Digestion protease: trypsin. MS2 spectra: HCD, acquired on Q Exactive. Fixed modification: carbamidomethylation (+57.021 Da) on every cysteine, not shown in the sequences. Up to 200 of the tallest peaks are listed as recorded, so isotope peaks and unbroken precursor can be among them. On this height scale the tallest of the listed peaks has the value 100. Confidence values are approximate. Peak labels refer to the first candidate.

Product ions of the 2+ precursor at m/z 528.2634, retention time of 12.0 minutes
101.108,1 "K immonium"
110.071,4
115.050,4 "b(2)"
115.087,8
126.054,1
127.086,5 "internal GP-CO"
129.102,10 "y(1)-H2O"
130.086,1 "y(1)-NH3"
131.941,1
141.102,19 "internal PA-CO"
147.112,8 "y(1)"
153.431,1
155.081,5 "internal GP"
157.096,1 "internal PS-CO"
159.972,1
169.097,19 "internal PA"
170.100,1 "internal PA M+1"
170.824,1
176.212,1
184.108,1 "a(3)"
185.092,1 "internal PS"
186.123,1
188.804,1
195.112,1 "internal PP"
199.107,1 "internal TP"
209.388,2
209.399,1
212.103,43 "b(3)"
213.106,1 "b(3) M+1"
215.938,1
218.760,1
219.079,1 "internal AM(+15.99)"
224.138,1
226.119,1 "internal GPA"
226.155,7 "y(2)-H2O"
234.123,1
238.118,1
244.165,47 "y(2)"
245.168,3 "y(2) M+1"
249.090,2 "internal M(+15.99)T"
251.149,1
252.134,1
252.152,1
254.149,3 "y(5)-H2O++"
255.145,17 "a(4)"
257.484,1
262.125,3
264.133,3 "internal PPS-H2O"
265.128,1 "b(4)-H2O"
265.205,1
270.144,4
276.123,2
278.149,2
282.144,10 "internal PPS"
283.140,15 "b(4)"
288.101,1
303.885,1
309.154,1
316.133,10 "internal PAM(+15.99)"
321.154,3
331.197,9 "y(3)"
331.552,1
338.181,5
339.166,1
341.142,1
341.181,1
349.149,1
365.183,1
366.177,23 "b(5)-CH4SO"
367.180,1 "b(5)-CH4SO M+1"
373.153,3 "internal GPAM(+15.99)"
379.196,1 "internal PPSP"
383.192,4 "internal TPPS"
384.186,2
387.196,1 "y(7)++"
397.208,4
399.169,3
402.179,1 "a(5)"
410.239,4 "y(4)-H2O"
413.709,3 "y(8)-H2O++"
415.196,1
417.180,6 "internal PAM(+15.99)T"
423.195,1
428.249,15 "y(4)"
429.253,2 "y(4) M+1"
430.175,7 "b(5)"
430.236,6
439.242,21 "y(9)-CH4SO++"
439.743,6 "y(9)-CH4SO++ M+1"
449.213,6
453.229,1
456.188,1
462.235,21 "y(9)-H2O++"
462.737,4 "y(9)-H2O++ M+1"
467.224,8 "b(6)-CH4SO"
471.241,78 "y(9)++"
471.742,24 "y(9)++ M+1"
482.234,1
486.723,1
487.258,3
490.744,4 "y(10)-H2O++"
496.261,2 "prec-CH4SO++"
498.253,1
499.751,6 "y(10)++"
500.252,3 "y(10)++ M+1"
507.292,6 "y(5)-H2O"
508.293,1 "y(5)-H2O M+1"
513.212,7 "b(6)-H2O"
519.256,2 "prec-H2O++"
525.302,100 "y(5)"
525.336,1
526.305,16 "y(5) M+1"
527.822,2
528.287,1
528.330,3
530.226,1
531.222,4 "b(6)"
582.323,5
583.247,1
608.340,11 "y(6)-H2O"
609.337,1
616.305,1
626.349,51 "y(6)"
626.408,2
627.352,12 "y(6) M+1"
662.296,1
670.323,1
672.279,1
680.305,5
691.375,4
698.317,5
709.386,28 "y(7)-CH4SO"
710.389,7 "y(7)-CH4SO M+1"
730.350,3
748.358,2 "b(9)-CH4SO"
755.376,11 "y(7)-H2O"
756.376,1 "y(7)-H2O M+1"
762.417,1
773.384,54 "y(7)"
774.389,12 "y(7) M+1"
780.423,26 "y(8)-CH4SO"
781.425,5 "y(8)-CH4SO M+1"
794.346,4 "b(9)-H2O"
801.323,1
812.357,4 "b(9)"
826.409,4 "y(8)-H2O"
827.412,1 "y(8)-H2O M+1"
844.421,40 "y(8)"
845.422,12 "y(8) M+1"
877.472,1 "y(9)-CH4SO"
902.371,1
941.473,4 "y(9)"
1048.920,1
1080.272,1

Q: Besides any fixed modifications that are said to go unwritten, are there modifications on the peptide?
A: Yes. To report: oxidation on M5.

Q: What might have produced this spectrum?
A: GGPAM(+15.99)TPPSPK
Match confidence: very strong, 99%
Lower-ranked matches: none in contention

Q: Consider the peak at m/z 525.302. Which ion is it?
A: The peak at m/z 525.302 is the ion y(5), which here means the last 5 residues (PPSPK), charge 1+.

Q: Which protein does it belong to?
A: Nascent polypeptide-associated complex subunit alpha, muscle-specific form (NACA, E9PAV3), residues 1380 to 1390.